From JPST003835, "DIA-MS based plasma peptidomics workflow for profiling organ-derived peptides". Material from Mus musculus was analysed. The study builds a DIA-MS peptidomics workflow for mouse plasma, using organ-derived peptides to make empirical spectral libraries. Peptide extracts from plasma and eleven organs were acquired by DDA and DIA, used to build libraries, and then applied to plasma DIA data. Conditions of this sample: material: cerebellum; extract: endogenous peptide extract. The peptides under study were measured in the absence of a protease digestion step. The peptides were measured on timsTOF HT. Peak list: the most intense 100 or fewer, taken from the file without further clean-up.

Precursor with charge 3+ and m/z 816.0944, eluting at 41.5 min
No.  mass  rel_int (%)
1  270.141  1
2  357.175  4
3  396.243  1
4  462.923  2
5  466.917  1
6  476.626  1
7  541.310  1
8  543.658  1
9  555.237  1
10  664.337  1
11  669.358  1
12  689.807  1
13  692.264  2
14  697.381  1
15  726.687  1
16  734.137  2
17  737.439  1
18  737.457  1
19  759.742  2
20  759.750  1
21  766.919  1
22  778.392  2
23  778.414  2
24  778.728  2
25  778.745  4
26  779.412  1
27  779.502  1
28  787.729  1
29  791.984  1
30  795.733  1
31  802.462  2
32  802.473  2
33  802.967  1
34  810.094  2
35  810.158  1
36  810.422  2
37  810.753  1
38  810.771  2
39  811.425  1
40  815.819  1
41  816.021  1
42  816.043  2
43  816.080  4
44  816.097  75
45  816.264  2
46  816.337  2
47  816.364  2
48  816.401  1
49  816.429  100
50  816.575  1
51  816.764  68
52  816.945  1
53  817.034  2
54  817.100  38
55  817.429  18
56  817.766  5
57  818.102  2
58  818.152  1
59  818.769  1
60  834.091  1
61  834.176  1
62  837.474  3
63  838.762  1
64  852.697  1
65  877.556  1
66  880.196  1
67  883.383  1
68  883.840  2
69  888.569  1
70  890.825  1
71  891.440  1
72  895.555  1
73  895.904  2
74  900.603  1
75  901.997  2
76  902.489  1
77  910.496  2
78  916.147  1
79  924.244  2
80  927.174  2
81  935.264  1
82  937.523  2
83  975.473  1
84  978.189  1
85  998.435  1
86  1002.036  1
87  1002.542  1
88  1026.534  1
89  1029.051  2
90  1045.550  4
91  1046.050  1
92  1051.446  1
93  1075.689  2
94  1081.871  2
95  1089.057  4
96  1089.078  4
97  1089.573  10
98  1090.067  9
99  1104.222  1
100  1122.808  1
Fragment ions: 396.243 is y6++; 737.439 is y13++; 837.474 is y15++; 901.997 is y16++; 937.523 is y17++; 1002.036 is y18++; 1045.550 is y19++; 1089.078 is y20++; 778.414 is y22+++; 270.141 is b3; 357.175 is b4; 555.237 is b6-H2O; 810.094 is precursor-H2O+++; 816.097 is precursor+++; 778.745 is y22+++ 13C; 810.422 is precursor-H2O+++ 13C; 810.753 is precursor-H2O+++ 13C2; 1002.542 is y18++ 13C; 1046.050 is y19++ 13C
Peptide call: (ac)-AGVSSEAEAEALAAARERSRLFL
P(correct): 0.90
Could also be: none in contention
Modified residues: acetylation on the N-terminus; Formula: C104H172N32O36; Monoisotopic mass: 2445.2612 Da; Precursor mass error: +0.1 ppm; Intensity explained: 24%; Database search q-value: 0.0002; Order not shown by the fragments: G2-V3, A9-E10, A11-E17, R18-L23